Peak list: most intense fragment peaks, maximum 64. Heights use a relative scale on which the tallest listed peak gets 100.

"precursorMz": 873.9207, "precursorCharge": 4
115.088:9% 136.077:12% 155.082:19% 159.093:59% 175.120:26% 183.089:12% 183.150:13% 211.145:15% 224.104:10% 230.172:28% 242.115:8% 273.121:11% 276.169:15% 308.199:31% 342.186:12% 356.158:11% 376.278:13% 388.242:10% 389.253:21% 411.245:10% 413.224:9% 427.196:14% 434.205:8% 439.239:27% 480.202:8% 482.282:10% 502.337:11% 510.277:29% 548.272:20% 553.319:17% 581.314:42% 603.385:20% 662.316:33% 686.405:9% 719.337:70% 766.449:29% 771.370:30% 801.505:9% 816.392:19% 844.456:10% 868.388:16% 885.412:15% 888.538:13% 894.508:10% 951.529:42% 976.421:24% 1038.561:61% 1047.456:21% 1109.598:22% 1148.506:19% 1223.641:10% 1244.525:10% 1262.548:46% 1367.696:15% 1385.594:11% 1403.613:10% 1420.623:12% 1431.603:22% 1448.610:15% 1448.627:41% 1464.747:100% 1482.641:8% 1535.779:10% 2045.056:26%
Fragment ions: 175.12 is y1; 276.17 is y2; 389.25 is y3; 502.34 is y4; 603.39 is y5; 766.45 is y6; 894.51 is y7; 951.53 is y8; 1038.56 is y9; 1109.60 is y10; 1223.64 is y11; 1367.70 is y13; 1464.75 is y14; 1535.78 is y15; 2045.06 is y20; 388.24 is b2; 548.27 is b3; 662.32 is b4; 719.34 is b5; 816.39 is b6; 976.42 is b7; 1047.46 is b8; 1148.51 is b9; 1262.55 is b10; 1448.63 is b11; 439.24 is y7-NH3 2+; 1431.60 is b11-NH3; 155.08 is internal GP; 183.15 is internal PL-CO; 211.15 is internal PL; 224.10 is internal PGS-H2O; 242.12 is internal PGS; 273.12 is internal SNA; 308.20 is internal PPL; 342.19 is internal PLM; 356.16 is internal PGSN; 413.22 is internal PLMA; 427.20 is internal PGSNA; 510.28 is internal PPLMA; 581.31 is internal PPLMAA; 136.08 is imm. Y; 159.09 is imm. W; 230.17 is tag ion
Interpretation: (+229.16)-SAC(+57.02)NGPC(+57.02)ATNWPPLMAAPGSNASGQYTIITR [high]
PTMs: a TMT 6/10/11-plex tag on the N-terminus, carbamidomethylation on C3 and carbamidomethylation on C7
Formula: C146[13C]4H235N42[15N]O47S3
Monoisotopic mass: 3491.6587 Da
Precursor error: -1.4 ppm
Share of listed intensity explained: 81%
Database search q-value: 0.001
Precursor neutral mass: 3491.654 Da
Order not fixed by the main ion series: S1-A2, P12-A16, G19-S20

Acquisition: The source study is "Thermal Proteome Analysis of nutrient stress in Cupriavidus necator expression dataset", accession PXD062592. Taxon: Cupriavidus necator H16. Recorded for this sample: strain: H16; material: cells. Proteolysis was carried out with trypsin. The mass spectrometer used for acquisition was Q Exactive. Fragments with a clear isotope pattern were recalculated as singly charged ions.